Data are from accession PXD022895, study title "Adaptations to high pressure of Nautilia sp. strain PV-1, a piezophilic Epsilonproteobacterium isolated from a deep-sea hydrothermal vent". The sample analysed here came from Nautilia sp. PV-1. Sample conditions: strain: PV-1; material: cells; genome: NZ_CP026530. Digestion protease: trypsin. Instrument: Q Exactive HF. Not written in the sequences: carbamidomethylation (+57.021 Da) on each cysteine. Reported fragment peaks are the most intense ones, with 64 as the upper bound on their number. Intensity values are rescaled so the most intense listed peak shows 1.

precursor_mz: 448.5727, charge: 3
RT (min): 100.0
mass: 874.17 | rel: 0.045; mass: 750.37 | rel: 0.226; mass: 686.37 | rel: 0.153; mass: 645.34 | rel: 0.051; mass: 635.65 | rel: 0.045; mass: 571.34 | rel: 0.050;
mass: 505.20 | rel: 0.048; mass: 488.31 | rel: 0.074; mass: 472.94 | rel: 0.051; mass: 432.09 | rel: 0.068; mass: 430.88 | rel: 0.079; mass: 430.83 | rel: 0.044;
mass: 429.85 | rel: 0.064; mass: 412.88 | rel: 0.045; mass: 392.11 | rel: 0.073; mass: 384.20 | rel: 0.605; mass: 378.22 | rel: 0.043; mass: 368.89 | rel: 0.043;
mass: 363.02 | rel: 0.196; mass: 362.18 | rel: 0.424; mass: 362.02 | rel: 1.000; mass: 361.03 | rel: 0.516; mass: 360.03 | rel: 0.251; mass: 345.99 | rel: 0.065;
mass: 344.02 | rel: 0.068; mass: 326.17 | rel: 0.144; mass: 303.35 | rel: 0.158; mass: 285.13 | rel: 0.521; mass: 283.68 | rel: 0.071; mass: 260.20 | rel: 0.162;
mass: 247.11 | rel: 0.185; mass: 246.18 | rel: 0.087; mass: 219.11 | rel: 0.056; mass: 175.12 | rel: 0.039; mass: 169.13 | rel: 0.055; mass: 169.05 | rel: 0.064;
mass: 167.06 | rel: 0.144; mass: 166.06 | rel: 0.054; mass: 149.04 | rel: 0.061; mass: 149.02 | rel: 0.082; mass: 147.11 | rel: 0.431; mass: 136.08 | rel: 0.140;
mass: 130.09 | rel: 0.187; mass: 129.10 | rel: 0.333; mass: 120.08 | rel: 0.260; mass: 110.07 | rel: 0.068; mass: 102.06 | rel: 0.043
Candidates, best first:
1. FHVPIDM[+15.9949]EIVK (99%)
Molecular formula: C62H98N14O17S
Intensity explained: 43%
Cleavages seen: 6 of 10
Neutral mass: 1342.696 Da
Order taken from the database: F1-H2, P4-I5, D6-M7, E8-I9
Ions assigned:
mass: 874.17 | rel: 0.045 | ann: unassigned; mass: 750.37 | rel: 0.226 | ann: y_6; mass: 686.37 | rel: 0.153 | ann: y_6-CH4SO; mass: 645.34 | rel: 0.051 | ann: unassigned; mass: 635.65 | rel: 0.045 | ann: unassigned; mass: 571.34 | rel: 0.050 | ann: y_5-CH4SO;
mass: 505.20 | rel: 0.048 | ann: int(IDM[+15.9949]E); mass: 488.31 | rel: 0.074 | ann: y_4; mass: 472.94 | rel: 0.051 | ann: unassigned; mass: 432.09 | rel: 0.068 | ann: unassigned; mass: 430.88 | rel: 0.079 | ann: unassigned; mass: 430.83 | rel: 0.044 | ann: unassigned;
mass: 429.85 | rel: 0.064 | ann: unassigned; mass: 412.88 | rel: 0.045 | ann: unassigned; mass: 392.11 | rel: 0.073 | ann: int(DM[+15.9949]E); mass: 384.20 | rel: 0.605 | ann: b_3; mass: 378.22 | rel: 0.043 | ann: unassigned; mass: 368.89 | rel: 0.043 | ann: unassigned;
mass: 363.02 | rel: 0.196 | ann: unassigned; mass: 362.18 | rel: 0.424 | ann: unassigned; mass: 362.02 | rel: 1.000 | ann: unassigned; mass: 361.03 | rel: 0.516 | ann: unassigned; mass: 360.03 | rel: 0.251 | ann: unassigned; mass: 345.99 | rel: 0.065 | ann: unassigned;
mass: 344.02 | rel: 0.068 | ann: unassigned; mass: 326.17 | rel: 0.144 | ann: int(PID); mass: 303.35 | rel: 0.158 | ann: unassigned; mass: 285.13 | rel: 0.521 | ann: b_2; mass: 283.68 | rel: 0.071 | ann: unassigned; mass: 260.20 | rel: 0.162 | ann: unassigned;
mass: 247.11 | rel: 0.185 | ann: unassigned; mass: 246.18 | rel: 0.087 | ann: y_2; mass: 219.11 | rel: 0.056 | ann: unassigned; mass: 175.12 | rel: 0.039 | ann: unassigned; mass: 169.13 | rel: 0.055 | ann: unassigned; mass: 169.05 | rel: 0.064 | ann: unassigned;
mass: 167.06 | rel: 0.144 | ann: unassigned; mass: 166.06 | rel: 0.054 | ann: unassigned; mass: 149.04 | rel: 0.061 | ann: unassigned; mass: 149.02 | rel: 0.082 | ann: unassigned; mass: 147.11 | rel: 0.431 | ann: y_1; mass: 136.08 | rel: 0.140 | ann: unassigned;
mass: 130.09 | rel: 0.187 | ann: y_1-NH3; mass: 129.10 | rel: 0.333 | ann: y_1-H2O; mass: 120.08 | rel: 0.260 | ann: immonium F; mass: 110.07 | rel: 0.068 | ann: immonium H; mass: 102.06 | rel: 0.043 | ann: immonium E